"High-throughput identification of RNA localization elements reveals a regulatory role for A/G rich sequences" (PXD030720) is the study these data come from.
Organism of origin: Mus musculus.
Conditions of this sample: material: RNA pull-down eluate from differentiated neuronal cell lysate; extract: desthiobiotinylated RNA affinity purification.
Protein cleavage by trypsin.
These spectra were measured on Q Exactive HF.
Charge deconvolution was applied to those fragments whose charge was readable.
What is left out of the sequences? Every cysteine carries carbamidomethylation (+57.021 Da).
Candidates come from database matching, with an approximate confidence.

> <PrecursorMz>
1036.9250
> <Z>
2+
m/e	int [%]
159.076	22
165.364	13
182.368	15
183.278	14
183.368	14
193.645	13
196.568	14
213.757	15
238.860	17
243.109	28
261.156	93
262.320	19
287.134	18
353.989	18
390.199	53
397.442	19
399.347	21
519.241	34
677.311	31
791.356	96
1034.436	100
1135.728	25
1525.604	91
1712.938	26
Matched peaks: y3 +GGK (261.156); y4 +E (390.199); y5 +E (519.241); y7 +GT (677.311); y8 +N (791.356); y10 +NE (1034.436); y14 (1525.604); b2 +SA (159.076); b3 +Q (287.134); int(QN) (243.109)
Shortlist:
* SAQNFDDNFNENGTEEGGK - confident, 99%
Calculated mass: 2071.8355 Da; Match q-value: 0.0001; Source protein: DnaJ homolog subfamily C member 21 (Dnajc21, E9Q8D0); Organism: Mus musculus